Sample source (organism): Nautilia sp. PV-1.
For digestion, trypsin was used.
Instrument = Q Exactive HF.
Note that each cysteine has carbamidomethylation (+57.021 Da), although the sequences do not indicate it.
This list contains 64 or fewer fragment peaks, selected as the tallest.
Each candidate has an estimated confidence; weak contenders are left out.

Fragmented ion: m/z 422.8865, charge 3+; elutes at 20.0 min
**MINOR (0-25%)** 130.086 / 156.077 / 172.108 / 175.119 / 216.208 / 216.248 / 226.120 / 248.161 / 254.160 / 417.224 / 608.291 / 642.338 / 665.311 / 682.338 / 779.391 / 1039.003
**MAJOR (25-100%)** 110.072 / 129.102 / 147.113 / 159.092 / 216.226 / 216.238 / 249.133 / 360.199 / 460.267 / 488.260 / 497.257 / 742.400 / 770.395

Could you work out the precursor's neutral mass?
Take the m/z, subtract 1.00728, multiply what remains by 3, and you get 1265.638 Da.

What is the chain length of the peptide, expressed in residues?
The peptide is 11 residues long.

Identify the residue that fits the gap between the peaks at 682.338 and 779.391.
They sit 97.053 apart, and that matches proline (P) (residue mass 97.053).

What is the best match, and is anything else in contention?
RPYAPGQHGQR
Confidence: confident

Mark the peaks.
immonium H (110.07) | y1+ (175.12) | internal APG (226.12) | y4++ (249.13) | b2+ (254.16) | y3+ (360.20) | b3+ (417.22) | a4+ (460.27) | b4+ (488.26) | y4+ (497.26) | y5-NH3+ (608.29) | b6+ (642.34) | y6-NH3+ (665.31) | y6+ (682.34) | a7+ (742.40) | b7+ (770.40) | y7+ (779.39)

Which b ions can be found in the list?
b2, b3, b4, b6 and b7.